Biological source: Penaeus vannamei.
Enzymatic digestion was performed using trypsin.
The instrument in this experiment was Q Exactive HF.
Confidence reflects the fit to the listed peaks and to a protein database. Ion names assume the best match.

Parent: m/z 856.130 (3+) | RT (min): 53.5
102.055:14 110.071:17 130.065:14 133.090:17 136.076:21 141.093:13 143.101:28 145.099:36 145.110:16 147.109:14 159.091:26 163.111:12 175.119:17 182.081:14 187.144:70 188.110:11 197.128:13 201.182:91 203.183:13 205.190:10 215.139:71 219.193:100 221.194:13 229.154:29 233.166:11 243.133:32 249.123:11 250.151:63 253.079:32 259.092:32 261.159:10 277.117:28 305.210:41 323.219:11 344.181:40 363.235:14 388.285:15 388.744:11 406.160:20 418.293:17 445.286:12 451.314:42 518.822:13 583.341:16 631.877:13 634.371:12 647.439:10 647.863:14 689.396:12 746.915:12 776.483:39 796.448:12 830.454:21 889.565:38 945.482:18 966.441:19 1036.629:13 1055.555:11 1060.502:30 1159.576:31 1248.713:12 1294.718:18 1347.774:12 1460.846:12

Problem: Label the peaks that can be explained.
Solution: {"y1 +K[iTRAQ8plex]": 451.314, "y4 +ESY": 830.454, "y5++ +K[iTRAQ8plex]": 631.877, "y6++ +D": 689.396, "y7++ +D": 746.915, "y8++ +V": 796.448, "y12++": 1055.555, "b2 +TL": 215.139, "b3 +E": 344.181, "b2-H2O": 197.128, "a2": 187.144, "internal-FEE": 406.160, "immonium E": 102.055, "immonium Y": 136.076, "cleaved tag": 305.210}

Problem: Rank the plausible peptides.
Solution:
1. TLELFEEIVDDK[iTRAQ8plex]ESYK[iTRAQ8plex]: 0.99

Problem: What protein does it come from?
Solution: Heat shock protein 83 (HSP90, E7D207), residues 408 to 423; number of other genes with the same peptide: 1.

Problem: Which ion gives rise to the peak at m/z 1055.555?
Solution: The peak at m/z 1055.555 comes from y12++, that is, the last 12 residues (FEEIVDDKESYK), charge 2+.

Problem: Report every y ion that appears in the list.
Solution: y1, y4, y5, y6, y7, y8 and y12.

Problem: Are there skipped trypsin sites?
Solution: 1 left uncut: after K12.